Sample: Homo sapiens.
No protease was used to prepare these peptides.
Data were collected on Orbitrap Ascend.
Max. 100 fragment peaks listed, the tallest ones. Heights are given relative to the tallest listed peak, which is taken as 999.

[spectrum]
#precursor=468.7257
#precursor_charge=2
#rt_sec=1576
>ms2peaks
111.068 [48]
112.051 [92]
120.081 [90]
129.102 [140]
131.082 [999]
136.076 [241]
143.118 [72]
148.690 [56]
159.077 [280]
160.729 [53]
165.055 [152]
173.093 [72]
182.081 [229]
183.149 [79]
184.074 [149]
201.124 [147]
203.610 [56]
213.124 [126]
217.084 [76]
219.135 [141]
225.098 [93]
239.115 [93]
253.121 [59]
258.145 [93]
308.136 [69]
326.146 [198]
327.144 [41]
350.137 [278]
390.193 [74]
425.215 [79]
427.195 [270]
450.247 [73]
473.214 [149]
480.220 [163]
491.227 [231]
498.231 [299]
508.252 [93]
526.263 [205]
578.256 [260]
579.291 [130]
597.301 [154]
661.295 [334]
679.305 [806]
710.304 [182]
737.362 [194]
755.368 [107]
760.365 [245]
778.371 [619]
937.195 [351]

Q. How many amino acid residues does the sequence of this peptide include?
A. It has 9 residues.

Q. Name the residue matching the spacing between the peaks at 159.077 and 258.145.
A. The spacing of 99.068 matches valine (V), whose residue mass is 99.068.

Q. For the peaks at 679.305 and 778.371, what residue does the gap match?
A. The gap comes to 99.066. The residue that fits is valine (V), residue mass 99.068.

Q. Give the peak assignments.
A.
182.08,y1 +Y
253.12,y2 +A
491.23,y4 +HT
578.26,y5 +S
679.31,y6 +T
778.37,y7 +V
425.22,y8++ +A
159.08,b2 +SA
258.15,b3 +V
755.37,b8
473.21,y4-H2O
661.30,y6-H2O
760.37,y7-H2O
737.36,b8-H2O
131.08,a2
173.09,internal TA
201.12,internal VT
225.10,internal SH
239.12,internal HT
308.14,internal TSH-H2O
326.15,internal TSH
427.20,internal TSHT
136.08,Y immonium

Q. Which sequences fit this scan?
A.
1. SAVTSHTAY (99%)

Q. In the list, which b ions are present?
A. b2, b3 and b8.

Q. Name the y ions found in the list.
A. y1, y2, y4, y5, y6, y7 and y8.

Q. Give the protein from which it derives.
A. Phospholipase DDHD1 (DDHD1, Q8NEL9), residues 862 to 870.

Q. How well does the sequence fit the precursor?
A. Calculated m/z 468.7247 implies an error of +2.1 ppm.